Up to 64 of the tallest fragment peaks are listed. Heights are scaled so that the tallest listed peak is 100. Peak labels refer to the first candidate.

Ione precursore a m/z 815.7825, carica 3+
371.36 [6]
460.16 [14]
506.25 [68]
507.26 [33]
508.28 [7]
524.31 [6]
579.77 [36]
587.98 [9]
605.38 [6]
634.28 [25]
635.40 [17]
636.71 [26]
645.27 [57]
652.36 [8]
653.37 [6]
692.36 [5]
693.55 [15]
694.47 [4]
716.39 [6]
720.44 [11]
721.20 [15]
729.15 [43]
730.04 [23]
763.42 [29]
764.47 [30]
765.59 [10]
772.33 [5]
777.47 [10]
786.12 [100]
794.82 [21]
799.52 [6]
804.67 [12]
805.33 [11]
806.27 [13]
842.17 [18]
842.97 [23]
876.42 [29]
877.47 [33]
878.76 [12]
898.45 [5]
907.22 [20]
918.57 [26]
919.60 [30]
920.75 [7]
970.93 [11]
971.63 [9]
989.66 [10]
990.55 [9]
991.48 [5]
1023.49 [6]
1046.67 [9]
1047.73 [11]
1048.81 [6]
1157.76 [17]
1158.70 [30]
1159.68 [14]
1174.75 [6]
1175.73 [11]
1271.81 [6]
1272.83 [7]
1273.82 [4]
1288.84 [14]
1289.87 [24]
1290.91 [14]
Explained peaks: 506.25 (y4+ or b2+), 645.27 (b9++), 729.15 (b11++), 579.77 (y10++), 877.47 (y15++), 764.47 (y13++), 876.42 (y7+), 763.42 (y6+), 918.57 (b6+), 634.28 (y5+), 842.17 (b13++), 693.55 (b10++), 970.93 (y17++ or b15++), 805.33 (b5+), 777.47 (a5+), 989.66 (y8+), 587.98 (b8++), 1046.67 (b7+), 605.38 (b3+), 1174.75 (b8+), 692.36 (b4+)
Candidates, best first:
1) (+229.16)-EFVSLIQQNPAILEQPSFR (99%)
Modified residues: a TMT 6/10/11-plex tag on the N-terminus
Calculated mass: 2444.3266 Da
Error: -0.4 ppm
Intensity explained: 44%
Bonds covered: 12 of 18
Measured neutral mass: 2444.326 Da

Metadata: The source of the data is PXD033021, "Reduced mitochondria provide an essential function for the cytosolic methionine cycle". Sample origin: Paratrimastix pyriformis. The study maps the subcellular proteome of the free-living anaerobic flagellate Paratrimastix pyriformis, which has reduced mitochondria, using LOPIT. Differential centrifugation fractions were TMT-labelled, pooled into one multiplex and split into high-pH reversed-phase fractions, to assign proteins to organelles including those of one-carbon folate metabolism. Digestion of the proteins employed trypsin. Precursors were fragmented using CID; instrument: Orbitrap Fusion. Fragment m/z values are accurate only to about 0.5.